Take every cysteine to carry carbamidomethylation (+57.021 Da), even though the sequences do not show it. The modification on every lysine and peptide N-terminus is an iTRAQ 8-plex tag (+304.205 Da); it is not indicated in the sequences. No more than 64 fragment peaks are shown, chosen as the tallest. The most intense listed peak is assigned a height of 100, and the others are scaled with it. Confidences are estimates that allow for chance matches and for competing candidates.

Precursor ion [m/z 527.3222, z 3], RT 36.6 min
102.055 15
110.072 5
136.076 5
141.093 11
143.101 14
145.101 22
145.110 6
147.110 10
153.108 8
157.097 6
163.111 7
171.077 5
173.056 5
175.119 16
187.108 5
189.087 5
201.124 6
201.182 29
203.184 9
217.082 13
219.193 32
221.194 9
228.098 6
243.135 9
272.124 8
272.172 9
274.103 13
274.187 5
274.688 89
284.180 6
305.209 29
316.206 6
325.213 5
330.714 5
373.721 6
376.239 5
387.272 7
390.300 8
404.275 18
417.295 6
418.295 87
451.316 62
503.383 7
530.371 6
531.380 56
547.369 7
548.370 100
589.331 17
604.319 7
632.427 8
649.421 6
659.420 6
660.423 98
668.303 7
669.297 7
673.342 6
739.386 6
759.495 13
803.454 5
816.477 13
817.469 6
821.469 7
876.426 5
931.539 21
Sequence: LIEVGDTPK
Certainty: tentative
Runners-up: IIEVGDTPK (tentative)
Peak annotations, taking the likeliest candidate:
451.316: y(1) +K
548.370: y(2) +P
274.688: y(2)^2
649.421: y(3) +T
325.213: y(3)^2
821.469: y(5) +GD
418.295: b(1) +L
531.380: b(2) +I
660.423: b(3) +E
759.495: b(4) +V
931.539: b(6) +GD
316.206: y(3)-H2O^2
373.721: y(4)-H2O^2
803.454: y(5)-H2O
390.300: a(1)
503.383: a(2)
632.427: a(3)
157.097: internal-VG
173.056: internal-GD
189.087: internal-DT-CO
217.082: internal-DT
243.135: internal-IE
272.124: internal-VGD
274.103: internal-GDT
102.055: immonium E

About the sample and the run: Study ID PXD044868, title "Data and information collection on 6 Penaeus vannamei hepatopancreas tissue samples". The origin of the sample is Penaeus vannamei. Sample details: material: hepatopancreas; treatment: white spot syndrome virus infection; time: 12 h post infection. Protease used: trypsin. Mass spectrometer used: Q Exactive HF.